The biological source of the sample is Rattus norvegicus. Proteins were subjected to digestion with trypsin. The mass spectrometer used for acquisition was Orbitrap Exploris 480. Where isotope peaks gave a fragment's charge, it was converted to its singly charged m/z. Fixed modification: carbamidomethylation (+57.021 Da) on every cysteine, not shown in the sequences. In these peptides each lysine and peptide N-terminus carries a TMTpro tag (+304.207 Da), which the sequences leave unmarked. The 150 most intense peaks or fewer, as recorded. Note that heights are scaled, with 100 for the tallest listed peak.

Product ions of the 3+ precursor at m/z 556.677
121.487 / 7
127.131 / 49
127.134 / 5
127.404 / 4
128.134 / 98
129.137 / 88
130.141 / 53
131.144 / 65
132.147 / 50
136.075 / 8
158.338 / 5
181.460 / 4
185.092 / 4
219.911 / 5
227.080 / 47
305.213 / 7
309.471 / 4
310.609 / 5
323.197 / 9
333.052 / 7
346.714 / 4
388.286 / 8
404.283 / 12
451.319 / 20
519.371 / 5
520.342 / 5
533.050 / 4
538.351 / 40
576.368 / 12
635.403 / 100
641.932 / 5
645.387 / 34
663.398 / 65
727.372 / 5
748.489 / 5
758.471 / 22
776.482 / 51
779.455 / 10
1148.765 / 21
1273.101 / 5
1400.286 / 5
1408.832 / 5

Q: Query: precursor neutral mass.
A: By the relation M = (m/z − 1.00728) × 3, M is 1667.009 Da.

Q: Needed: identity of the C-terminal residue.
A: Lysine [K].

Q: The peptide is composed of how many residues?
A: 11 residues.

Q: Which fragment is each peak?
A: 451.32 y(1) +K, 538.35 y(2) +S, 635.40 y(3) +P, 779.46 y(5) +GS, 404.28 b(1) +V, 576.37 b(3) +TA, 663.40 b(4) +S, 776.48 b(5) +L, 520.34 y(2)-H2O, 645.39 b(4)-H2O, 758.47 b(5)-H2O, 748.49 a(5), 185.09 int(SP), 305.21 whole tag, 127.13 reporter ion, 127.13 reporter ion, 128.13 reporter ion, 129.14 reporter ion, 130.14 reporter ion, 131.14 reporter ion, 132.15 reporter ion

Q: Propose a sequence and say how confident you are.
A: VTASLLGSPSK (firm)

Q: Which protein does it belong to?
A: Serine/threonine-protein kinase MRCK beta (Cdc42bpb, Q7TT49), residues 1179 to 1189.

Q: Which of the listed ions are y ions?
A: y1, y2, y3 and y5.

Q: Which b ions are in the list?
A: b1, b3, b4 and b5.